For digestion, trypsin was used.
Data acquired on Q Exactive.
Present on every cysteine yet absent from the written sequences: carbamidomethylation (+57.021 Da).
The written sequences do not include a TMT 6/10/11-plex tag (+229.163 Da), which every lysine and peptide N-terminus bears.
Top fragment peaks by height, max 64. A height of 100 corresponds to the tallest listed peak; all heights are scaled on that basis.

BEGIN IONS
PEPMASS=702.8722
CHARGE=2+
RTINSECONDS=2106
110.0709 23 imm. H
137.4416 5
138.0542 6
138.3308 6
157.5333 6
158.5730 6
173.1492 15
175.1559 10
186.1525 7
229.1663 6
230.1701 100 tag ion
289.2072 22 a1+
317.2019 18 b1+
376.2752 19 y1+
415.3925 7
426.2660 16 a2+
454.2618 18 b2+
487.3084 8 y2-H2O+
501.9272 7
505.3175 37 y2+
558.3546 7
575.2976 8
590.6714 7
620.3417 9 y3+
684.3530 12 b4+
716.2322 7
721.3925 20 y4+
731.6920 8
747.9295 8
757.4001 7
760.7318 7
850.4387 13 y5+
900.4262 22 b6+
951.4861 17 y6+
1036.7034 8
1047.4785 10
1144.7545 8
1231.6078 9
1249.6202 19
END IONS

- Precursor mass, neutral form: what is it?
  By the relation M = (m/z − 1.00728) × 2, M is 1403.730 Da.

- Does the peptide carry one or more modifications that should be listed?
  No reportable modification.

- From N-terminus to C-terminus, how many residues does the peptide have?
  Number of residues: 8.

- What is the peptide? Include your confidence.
  SHTETDEK
Confidence in the match: firm, 99%